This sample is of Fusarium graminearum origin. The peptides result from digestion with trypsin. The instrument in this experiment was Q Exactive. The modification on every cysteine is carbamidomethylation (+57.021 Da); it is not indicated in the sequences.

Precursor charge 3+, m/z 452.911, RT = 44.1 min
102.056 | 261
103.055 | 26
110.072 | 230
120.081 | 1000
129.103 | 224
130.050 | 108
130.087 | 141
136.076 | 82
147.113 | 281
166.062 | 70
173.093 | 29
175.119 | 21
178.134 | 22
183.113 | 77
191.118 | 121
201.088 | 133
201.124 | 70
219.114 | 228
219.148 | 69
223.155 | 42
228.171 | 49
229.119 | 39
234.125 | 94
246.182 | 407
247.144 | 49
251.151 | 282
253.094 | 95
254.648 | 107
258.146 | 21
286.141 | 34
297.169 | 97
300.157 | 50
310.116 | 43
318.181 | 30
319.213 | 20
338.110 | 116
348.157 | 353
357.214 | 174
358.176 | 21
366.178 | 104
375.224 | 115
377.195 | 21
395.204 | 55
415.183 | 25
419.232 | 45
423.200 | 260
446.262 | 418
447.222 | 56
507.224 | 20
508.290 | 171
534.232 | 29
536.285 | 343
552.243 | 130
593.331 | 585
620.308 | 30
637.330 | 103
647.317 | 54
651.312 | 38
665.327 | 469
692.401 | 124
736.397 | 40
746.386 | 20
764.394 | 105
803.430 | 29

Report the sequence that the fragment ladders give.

With a charge of 3+, the precursor at m/z 452.911 amounts to 1355.711 Da as a neutral molecule.

y ladder, starting at 19.018 for water plus a proton, read from the C-terminus:
y1 147.113: +128.095 = K
y2 246.182: +99.069 = V
y3 375.224: +129.042 = E
y4 446.262: +71.038 = A
y5 593.331: +147.069 = F
y6 692.401: +99.070 = V
Spacing between the final y ion and MH+: 664.32 = a stretch that the mass alone does not identify

Starting from a proton (1.007), the b series reads from the N-terminus:
b2 251.151: +250.144 = maybe H + L/I; order not shown
b3 366.178: +115.027 = D
b4 423.200: +57.022 = G
b5 536.285: +113.085 = L/I
b6 665.327: +129.042 = E
b7 764.394: +99.067 = V

Putting the steps together: <250.144>DGLEVFAEVK. This is not a full sequence. L = Leu or Ile.

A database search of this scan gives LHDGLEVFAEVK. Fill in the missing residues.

LH accounts for the 250.144 gap (calc. 250.143).
Peptide mass: 1355.709 Da (calculated).

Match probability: 0.99
Ions assigned: E immonium = 102.056; H immonium = 110.072; F immonium = 120.081; y1-18 = 129.103; y1-17 = 130.087; y1 = 147.113; internal-AE-28 = 173.093; internal-FA-28 = 191.118; internal-AE = 201.088; internal-EV-28 = 201.124; internal-FA = 219.114; internal-VF-28 = 219.148; a2 = 223.155; y2-18 = 228.171; internal-EV = 229.119; y2 = 246.182; internal-VF = 247.144; b2 = 251.151; internal-HD = 253.094; internal-DGL = 286.141; y5^2 = 297.169; internal-GLE = 300.157; internal-HDG = 310.116; internal-VFA = 318.181; internal-FAE = 348.157; y3-18 = 357.214; b3 = 366.178; y3 = 375.224; a4 = 395.204; internal-DGLE = 415.183; b4 = 423.200; y4 = 446.262; internal-EVFA = 447.222; a5 = 508.290; b5 = 536.285; y5 = 593.331; a6 = 637.330; b6-18 = 647.317; b6 = 665.327; y6 = 692.401; a7 = 736.397; b7-18 = 746.386; b7 = 764.394; y7-18 = 803.430